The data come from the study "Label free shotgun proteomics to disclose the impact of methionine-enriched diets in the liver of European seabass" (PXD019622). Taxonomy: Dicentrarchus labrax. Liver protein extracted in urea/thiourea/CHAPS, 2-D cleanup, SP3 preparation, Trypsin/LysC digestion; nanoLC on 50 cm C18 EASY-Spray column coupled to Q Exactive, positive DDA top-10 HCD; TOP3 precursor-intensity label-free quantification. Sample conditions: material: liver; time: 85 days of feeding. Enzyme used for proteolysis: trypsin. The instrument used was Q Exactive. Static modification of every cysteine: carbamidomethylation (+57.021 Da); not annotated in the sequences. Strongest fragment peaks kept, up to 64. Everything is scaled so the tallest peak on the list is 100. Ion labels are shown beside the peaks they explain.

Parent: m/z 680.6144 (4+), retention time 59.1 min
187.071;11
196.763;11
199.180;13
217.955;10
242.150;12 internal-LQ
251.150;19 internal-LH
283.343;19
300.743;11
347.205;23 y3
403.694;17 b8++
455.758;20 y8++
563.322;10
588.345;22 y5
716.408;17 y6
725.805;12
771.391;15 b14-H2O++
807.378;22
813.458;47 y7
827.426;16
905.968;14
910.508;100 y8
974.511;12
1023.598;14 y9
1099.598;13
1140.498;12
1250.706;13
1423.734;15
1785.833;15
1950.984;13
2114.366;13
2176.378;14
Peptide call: GVGPDKDHVYLQLHHLPPQQLATR, probability 0.90
Theoretical neutral mass: 2718.4354 Da
Error: -2.5 ppm
Matched intensity: 53%
Bond coverage: 7 of 23
Neutral mass: 2718.428 Da
Order not fixed by the main ion series: G1-H8, V9-H15, Q20-L21, A22-R24